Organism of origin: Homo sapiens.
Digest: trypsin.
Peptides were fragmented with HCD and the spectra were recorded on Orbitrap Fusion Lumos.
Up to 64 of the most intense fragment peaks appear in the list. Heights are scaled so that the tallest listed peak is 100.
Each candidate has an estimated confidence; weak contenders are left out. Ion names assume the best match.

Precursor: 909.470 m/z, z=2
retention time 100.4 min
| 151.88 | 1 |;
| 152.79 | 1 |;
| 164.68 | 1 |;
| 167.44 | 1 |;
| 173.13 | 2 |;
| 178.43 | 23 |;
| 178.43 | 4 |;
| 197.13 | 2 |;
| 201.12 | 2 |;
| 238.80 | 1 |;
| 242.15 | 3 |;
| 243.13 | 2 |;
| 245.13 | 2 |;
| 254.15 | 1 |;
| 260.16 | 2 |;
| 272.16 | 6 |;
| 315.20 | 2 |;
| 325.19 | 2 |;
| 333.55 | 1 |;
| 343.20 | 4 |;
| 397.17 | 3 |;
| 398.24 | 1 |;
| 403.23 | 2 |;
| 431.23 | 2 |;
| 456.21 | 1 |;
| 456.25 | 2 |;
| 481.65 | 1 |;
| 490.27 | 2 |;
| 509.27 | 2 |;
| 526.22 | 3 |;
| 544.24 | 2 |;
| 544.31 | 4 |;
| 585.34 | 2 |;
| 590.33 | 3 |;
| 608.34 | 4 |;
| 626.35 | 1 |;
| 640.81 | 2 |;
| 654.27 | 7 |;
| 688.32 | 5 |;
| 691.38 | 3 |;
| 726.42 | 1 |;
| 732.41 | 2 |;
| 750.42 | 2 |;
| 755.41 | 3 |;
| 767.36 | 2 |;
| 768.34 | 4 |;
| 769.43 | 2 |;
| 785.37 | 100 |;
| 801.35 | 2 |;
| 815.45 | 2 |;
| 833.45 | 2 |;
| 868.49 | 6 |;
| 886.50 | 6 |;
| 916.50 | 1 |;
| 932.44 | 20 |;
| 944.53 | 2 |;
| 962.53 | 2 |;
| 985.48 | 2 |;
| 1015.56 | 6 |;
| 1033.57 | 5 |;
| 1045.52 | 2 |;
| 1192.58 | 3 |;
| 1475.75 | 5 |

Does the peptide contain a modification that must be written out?
Modifications to report: none.

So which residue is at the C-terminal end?
The residue is leucine or isoleucine (L/I).

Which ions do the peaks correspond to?
260.16 -> y2 +QL, 688.32 -> y6, 785.37 -> y7 +P, 932.44 -> y8 +F, 1045.52 -> y9 +I, 1192.58 -> y10 +F, 1475.75 -> y13 +PSV, 201.12 -> b2 +TV, 272.16 -> b3 +A, 343.20 -> b4 +A, 626.35 -> b7 +PSV, 886.50 -> b9 +FI, 1033.57 -> b10 +F, 242.15 -> y2-H2O, 243.13 -> y2-NH3, 767.36 -> y7-H2O, 768.34 -> y7-NH3, 254.15 -> b3-H2O, 325.19 -> b4-H2O, 509.27 -> b6-H2O, 608.34 -> b7-H2O, 755.41 -> b8-H2O, 868.49 -> b9-H2O, 1015.56 -> b10-H2O, 173.13 -> a2, 315.20 -> a4, 245.13 -> internal FP, 397.17 -> internal PPSD, 431.23 -> internal PSVF, 526.22 -> internal PPSDE, 544.31 -> internal PSVFI, 654.27 -> internal PPSDEQ, 691.38 -> internal PSVFIF

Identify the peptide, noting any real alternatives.
TVAAPSVFIFPPSDEQL [secure, 99%]

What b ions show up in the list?
b2, b3, b4, b7, b9 and b10.

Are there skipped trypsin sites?
Missed cleavages: none.

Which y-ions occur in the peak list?
y2, y6, y7, y8, y9, y10 and y13.